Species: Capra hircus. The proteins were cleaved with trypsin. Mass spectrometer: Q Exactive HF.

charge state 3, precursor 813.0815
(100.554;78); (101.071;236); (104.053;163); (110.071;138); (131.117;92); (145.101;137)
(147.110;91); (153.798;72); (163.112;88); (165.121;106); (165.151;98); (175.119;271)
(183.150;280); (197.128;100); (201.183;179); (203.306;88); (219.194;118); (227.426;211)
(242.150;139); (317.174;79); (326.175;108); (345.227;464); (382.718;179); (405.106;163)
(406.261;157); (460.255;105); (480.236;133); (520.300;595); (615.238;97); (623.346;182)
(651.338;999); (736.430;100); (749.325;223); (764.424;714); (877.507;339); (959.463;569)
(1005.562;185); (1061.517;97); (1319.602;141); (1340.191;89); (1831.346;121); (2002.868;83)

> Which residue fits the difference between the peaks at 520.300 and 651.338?
A difference of 131.038 is observed; it matches methionine (M), residue mass 131.040.

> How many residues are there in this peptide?
Length: 19 residues.

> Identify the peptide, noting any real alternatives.
[iTRAQ8plex]-TNMLLQLDGSTPIC[Carbamidomethyl]EDIGR
Reliability: very strong

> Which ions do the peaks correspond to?
101.071 Q immonium, 104.053 M immonium, 175.119 y1, 242.150 int. LQ, 345.227 y3, 405.106 int. C[Carbamidomethyl]ED, 406.261 b1, 460.255 y4, 480.236 y8^2+, 520.300 b2, 623.346 a3, 651.338 b3, 736.430 a4, 749.325 y6, 764.424 b4, 877.507 b5, 959.463 y8, 1005.562 b6, 1319.602 y12

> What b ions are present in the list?
b1, b2, b3, b4, b5 and b6.

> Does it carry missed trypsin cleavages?
No missed sites.

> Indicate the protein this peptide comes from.
Mitochondrial-processing peptidase subunit beta (PMPCB, A0A452F341), residues 409 to 427 (shared; other genes: 1).

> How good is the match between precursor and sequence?
Theoretical m/z 813.0838; mass error -2.8 ppm.